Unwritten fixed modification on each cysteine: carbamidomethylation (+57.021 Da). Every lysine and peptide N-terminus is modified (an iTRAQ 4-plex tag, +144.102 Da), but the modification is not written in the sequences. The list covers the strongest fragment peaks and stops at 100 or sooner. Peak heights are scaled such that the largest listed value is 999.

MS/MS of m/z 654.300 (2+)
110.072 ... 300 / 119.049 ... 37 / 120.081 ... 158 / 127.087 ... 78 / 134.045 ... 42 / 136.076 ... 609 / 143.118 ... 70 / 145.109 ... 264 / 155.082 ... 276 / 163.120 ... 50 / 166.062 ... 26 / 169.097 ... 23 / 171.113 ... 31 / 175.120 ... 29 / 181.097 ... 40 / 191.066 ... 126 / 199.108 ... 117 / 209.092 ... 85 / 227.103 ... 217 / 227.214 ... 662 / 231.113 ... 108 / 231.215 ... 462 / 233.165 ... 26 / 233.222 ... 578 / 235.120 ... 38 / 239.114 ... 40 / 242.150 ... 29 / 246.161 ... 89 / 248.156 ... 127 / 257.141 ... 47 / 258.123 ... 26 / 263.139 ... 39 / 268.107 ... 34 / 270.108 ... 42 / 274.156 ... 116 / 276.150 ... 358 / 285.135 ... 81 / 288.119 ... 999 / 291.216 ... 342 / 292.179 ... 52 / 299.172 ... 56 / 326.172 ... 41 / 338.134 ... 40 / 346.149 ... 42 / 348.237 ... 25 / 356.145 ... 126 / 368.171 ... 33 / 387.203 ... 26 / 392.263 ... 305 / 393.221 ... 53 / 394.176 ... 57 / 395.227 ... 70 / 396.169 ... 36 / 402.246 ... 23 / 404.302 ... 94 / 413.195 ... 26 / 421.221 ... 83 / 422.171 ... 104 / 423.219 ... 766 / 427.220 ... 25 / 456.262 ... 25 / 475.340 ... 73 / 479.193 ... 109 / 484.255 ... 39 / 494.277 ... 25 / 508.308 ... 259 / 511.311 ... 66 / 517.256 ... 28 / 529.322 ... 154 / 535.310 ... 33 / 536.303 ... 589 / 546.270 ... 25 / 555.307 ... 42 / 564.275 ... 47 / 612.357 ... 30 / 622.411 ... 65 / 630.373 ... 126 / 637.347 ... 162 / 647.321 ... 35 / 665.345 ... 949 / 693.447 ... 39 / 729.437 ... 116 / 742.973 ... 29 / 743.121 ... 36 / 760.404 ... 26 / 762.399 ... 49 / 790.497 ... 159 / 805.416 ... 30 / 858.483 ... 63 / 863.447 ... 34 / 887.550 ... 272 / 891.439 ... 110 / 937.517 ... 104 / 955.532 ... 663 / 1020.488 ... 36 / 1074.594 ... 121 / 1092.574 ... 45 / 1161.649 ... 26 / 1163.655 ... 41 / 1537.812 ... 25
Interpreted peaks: 134.045: y(1), 191.066: y(2), 288.119: y(3), 276.150: b(1), 423.219: b(2), 536.303: b(3), 665.345: b(4), 762.399: b(5), 891.439: b(6), 1020.488: b(7), 270.108: y(3)-H2O, 248.156: a(1), 395.227: a(2), 508.308: a(3), 637.347: a(4), 863.447: a(6), 338.134: internal EPE-H2O, 356.145: internal EPE, 120.081: immonium F, 145.109: intact tag
Candidates: {"MFIEPEEPGD": "99%"}
Mods: only the fixed ones; Formula: C55[13C]3H86N11[15N]O20S; Calculated mass: 1306.5873 Da; Intensity explained: 38%; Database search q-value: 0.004; Taxon: Neisseria gonorrhoeae; Precursor neutral mass: 1306.585 Da

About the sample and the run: Material from Neisseria gonorrhoeae was analysed. Experimental condition: material: cells; medium: GC agar; time: 20 h growth; extract: whole-cell lysate, tryptic peptides; itraq channels: reference strain ATCC 49226 (114) and three cephalosporin-resistant clinical isolates (115, 116, 117). Peptides were generated by digestion with trypsin. The data come from Q Exactive.